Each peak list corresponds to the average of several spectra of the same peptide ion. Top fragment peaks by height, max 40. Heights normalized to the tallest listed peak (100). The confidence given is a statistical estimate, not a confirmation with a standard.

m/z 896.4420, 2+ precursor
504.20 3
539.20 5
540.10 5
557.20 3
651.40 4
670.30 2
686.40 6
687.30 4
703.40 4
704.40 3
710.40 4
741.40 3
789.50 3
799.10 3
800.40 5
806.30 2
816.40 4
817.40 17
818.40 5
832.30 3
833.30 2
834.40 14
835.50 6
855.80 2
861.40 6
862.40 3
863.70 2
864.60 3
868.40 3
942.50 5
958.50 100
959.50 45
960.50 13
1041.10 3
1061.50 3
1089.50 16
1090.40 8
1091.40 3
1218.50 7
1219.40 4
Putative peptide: LAFNQEMPPLM(ox)SIER
Probability correct: 90%
Other candidates: none in contention
Elemental formula: C78H126N20O24S2
Theoretical neutral mass: 1790.8695 Da
Matched intensity: 75%
Source protein: Inner membrane protein YpjD (ypjD, P64432)
Species: Escherichia coli
Residues the ladder does not order: L1-Q5, P9-L10, S12-R15
Interpreted peaks: 504.20 [y(4)+] | 557.20 [b(5)-NH3+] | 651.40 [y(5)+] | 686.40 [b(6)-NH3+] | 703.40 [b(6)+] | 816.40 [b(7)-H2O+] | 817.40 [b(7)-NH3+] | 818.40 [b(7)-NH3+ iso1] | 834.40 [b(7)+] | 835.50 [b(7)+ iso1] | 861.40 [y(7)+] | 862.40 [y(7)+ iso1] | 958.50 [y(8)+] | 959.50 [y(8)+ iso1] | 1089.50 [y(9)+] | 1090.40 [y(9)+ iso1] | 1218.50 [y(10)+] | 1219.40 [y(10)+ iso1]

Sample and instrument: Taxon: Escherichia coli. The technique used to fragment the peptides was CID. Fragment m/z values are accurate only to about 0.5.